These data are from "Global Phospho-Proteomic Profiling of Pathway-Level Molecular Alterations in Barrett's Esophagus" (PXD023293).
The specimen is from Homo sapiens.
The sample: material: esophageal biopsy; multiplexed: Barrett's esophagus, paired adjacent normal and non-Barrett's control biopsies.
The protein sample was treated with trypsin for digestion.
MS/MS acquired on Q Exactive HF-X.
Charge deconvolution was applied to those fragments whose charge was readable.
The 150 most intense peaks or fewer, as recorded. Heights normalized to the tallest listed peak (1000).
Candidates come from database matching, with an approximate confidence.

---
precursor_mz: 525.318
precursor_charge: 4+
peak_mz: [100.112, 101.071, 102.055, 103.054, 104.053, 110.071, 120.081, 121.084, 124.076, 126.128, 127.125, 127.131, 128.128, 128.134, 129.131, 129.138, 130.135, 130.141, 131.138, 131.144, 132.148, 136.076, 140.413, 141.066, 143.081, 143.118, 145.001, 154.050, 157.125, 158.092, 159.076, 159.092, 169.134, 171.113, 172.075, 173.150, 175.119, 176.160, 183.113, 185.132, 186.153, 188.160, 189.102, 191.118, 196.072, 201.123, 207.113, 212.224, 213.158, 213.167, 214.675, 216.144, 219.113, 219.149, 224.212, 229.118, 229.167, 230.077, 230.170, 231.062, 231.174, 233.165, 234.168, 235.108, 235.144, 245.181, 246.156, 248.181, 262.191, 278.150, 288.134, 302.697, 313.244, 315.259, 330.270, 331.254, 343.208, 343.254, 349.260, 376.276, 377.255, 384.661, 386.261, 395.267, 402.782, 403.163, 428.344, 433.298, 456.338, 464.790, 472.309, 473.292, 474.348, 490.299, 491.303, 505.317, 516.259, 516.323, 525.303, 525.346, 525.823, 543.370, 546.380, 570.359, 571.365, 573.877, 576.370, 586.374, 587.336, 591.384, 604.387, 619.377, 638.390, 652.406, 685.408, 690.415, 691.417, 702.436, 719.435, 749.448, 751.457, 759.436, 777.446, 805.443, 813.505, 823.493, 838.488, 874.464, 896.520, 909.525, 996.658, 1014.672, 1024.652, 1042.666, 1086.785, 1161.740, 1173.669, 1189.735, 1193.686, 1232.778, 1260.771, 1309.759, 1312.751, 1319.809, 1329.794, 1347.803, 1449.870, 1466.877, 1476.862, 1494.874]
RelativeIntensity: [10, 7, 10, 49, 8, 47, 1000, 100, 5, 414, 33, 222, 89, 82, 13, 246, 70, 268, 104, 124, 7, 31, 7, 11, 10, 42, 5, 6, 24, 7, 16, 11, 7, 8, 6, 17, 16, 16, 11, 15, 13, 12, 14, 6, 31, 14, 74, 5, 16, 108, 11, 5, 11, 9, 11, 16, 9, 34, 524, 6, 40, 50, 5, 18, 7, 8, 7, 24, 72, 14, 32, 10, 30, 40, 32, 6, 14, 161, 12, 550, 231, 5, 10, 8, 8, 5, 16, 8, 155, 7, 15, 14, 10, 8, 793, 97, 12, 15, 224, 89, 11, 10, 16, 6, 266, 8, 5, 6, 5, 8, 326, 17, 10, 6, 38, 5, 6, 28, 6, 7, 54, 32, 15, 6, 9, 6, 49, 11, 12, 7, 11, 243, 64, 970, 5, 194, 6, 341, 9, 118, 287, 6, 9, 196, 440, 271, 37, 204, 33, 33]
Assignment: (+229.16)-LLN(+0.98)NK(+229.16)FASFIDK(+229.16)
Match confidence: 95%
Runners-up: none in contention
Mods: a TMT 6/10/11-plex tag on the N-terminus, deamidation on N3, a TMT 6/10/11-plex tag on K5 and a TMT 6/10/11-plex tag on K12; Formula: C90[13C]12H163N18[15N]3O25; Explained intensity: 83%; Bond coverage: 11 of 11; Protein: Keratin, type II cytoskeletal 4 (KRT4, P19013); Species: Homo sapiens; Order taken from the database: none
Peak identities:
m/z 120.08: imm F
m/z 121.08: imm F iso1
m/z 126.13: reporter
m/z 127.13: reporter
m/z 127.13: reporter
m/z 128.13: reporter
m/z 128.13: reporter
m/z 129.13: reporter
m/z 129.14: reporter
m/z 130.14: reporter
m/z 130.14: reporter
m/z 131.14: reporter
m/z 131.14: reporter
m/z 132.15: reporter iso1
m/z 141.07: internal AS-H2O
m/z 159.08: internal AS
m/z 191.12: internal FA-CO
m/z 201.12: internal LN(+0.98)-CO
m/z 207.11: internal SF-CO
m/z 219.11: internal FA
m/z 229.12: internal LN(+0.98)
m/z 230.08: internal N(+0.98)N
m/z 230.17: cleaved tag
m/z 231.17: cleaved tag iso1
m/z 235.11: internal SF
m/z 246.16: y2++
m/z 302.70: y3++
m/z 315.26: a1+
m/z 343.25: b1+
m/z 376.28: y1+
m/z 428.34: a2+
m/z 456.34: b2+
m/z 472.31: internal NK(+229.16)
m/z 473.29: y2-H2O+
m/z 491.30: y2+
m/z 543.37: a3+
m/z 571.37: b3+
m/z 576.37: internal K(+229.16)FA
m/z 586.37: y3-H2O+
m/z 587.34: internal N(+0.98)NK(+229.16)
m/z 604.39: y3+
m/z 619.38: internal NK(+229.16)F
m/z 685.41: b4+
m/z 690.42: internal NK(+229.16)FA
m/z 751.46: y4+
m/z 838.49: y5+
m/z 909.53: y6+
m/z 1014.67: a5+
m/z 1024.65: b5-H2O+
m/z 1042.67: b5+
m/z 1161.74: a6+
m/z 1189.74: b6+
m/z 1232.78: a7+
m/z 1260.77: b7+
m/z 1319.81: a8+
m/z 1329.79: b8-H2O+
m/z 1347.80: b8+
m/z 1466.88: a9+
m/z 1476.86: b9-H2O+
m/z 1494.87: b9+